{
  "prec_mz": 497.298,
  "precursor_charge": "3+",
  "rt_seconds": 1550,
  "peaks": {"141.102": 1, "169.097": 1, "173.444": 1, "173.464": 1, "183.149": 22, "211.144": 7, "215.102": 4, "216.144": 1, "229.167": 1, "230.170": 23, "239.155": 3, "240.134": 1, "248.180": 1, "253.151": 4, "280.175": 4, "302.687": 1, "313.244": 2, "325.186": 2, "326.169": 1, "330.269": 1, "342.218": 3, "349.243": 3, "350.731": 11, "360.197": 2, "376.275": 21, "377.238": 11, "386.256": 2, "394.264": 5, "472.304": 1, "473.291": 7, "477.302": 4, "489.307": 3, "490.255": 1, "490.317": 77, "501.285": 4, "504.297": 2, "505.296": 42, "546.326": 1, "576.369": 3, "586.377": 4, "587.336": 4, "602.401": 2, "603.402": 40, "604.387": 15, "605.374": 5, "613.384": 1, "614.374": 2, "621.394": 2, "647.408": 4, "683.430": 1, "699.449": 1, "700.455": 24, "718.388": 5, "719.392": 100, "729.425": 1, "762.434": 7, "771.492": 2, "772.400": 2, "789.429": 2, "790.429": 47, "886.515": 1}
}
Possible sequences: {"(+229.16)-FQVDAPLNK(+229.16)": "99%"}
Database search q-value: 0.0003
Neutral mass: 1488.872 Da
Ions assigned: [(141.102, "internal-AP-CO"), (169.097, "internal-AP"), (183.149, "internal-PL-CO"), (211.144, "internal-PL"), (215.102, "internal-VD"), (230.170, "whole tag"), (325.186, "internal-PLN"), (342.218, "y4-NH3 2+"), (349.243, "a1"), (350.731, "y4 2+"), (376.275, "y1"), (377.238, "b1"), (472.304, "y2-H2O"), (473.291, "y2-NH3"), (477.302, "a2"), (490.317, "y2"), (505.296, "b2"), (576.369, "a3"), (586.377, "y3-NH3"), (587.336, "b3-NH3"), (603.402, "y3"), (683.430, "y4-NH3"), (700.455, "y4"), (719.392, "b4"), (762.434, "a5"), (771.492, "y5"), (790.429, "b5"), (886.515, "y6")]

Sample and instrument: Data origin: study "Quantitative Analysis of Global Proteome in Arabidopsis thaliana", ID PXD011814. Species: Arabidopsis thaliana. Conditions of this sample: material: seedling. The protease used was trypsin. Spectra were recorded on Q Exactive using HCD fragmentation.